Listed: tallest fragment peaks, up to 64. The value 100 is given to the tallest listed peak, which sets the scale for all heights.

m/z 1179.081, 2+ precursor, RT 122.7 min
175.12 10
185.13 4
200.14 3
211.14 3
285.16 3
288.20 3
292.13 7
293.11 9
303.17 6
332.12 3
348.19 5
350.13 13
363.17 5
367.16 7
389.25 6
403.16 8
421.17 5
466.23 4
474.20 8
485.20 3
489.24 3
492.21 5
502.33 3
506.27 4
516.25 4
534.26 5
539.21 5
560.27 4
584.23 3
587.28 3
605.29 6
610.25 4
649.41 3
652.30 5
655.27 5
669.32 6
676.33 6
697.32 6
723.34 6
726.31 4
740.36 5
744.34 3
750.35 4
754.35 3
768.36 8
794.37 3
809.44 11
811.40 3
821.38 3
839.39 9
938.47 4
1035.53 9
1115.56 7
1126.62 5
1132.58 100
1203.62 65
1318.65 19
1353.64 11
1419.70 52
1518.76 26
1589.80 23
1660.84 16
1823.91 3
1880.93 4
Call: ALYEGYAAVTDAPPEC(cam)FLTLR
Assignment confidence: near certain
Other contenders: n/a
Mods: carbamidomethylation on C16
Molecular formula: C107H161N25O33S
Calculated mass: 2356.1409 Da
Share of listed intensity explained: 70%
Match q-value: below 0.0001
Measured neutral mass: 2356.147 Da
Order not fixed by the main ion series: A1-L2, P14-E15
Fragment ions:
ion	m/z
y1	175.12
b2	185.13
y2	288.20
internal GYA	292.13
internal YE	293.11
internal YEG-18	332.12
b3	348.19
internal YEG	350.13
internal GYAA	363.17
y3	389.25
internal EGYA	421.17
y4	502.33
b5-18	516.25
b5	534.26
y5	649.41
a6	669.32
b6	697.32
a7	740.36
internal PPEC(cam)FL	744.34
b7-18	750.35
b7	768.36
y6	809.44
a8	811.40
b8-18	821.38
b8	839.39
b9	938.47
y8	1035.53
y9-17	1115.56
y9	1132.58
y10	1203.62
y11	1318.65
y13	1518.76
y14	1589.80
y15	1660.84
y16	1823.91
y17	1880.93

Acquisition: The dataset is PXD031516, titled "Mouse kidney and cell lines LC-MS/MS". The sample comes from Mus musculus. The sample: genotype: wild type. Digestion: trypsin. MS/MS fragmentation: HCD.